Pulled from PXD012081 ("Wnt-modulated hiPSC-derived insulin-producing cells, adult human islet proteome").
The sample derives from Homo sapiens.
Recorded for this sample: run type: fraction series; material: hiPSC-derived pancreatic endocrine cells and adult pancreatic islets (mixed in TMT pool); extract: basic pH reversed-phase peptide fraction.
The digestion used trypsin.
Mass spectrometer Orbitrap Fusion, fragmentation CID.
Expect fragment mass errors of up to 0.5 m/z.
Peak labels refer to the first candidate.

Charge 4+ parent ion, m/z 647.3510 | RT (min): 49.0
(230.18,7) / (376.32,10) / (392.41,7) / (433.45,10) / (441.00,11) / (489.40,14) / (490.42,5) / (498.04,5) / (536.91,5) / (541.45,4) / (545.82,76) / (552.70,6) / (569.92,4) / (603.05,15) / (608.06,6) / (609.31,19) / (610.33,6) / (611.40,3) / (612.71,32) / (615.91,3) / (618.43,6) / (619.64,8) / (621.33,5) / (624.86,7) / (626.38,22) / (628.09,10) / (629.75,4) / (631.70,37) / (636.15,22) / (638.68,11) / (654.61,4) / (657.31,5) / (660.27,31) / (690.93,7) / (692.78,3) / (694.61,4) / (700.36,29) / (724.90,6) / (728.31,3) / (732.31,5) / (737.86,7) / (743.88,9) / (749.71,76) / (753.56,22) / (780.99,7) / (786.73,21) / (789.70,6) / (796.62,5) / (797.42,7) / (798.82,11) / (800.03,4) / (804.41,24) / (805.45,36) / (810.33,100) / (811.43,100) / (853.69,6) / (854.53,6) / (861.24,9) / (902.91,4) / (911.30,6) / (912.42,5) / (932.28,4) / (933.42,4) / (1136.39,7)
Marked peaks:
376.32,y1 +K[TMT6plex]
489.40,y2 +L
618.43,y3 +E
545.82,y5(2+) +K[TMT6plex]N
603.05,y6(2+) +D
724.90,y8(2+) +MI
753.56,y9(2+) +G
660.27,y13(3+)
609.31,b3 +[TMT6plex]-TYD
441.00,b5(2+) +RD
541.45,b7(2+) +NS
749.71,b11(2+)
700.36,b14(3+) +K[TMT6plex]NE
626.38,b9-H2O(2+)
490.42,y2+i
610.33,b3+i
Proposed peptide: [TMT6plex]-TYDRDNSGMIDK[TMT6plex]NELK[TMT6plex]
Confidence in the match: 99%
Also possible: none found
PTMs: a TMT 6/10/11-plex tag on the N-terminus, a TMT 6/10/11-plex tag on K12 and a TMT 6/10/11-plex tag on K16 | Calculated mass: 2585.3728 Da | Precursor mass error: +0.8 ppm | Matched intensity: 37% | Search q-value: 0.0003 | Observed mass: 2585.375 Da | Order not shown by the fragments: T1-D3, R4-D5, N6-S7, M9-I10, K12-N13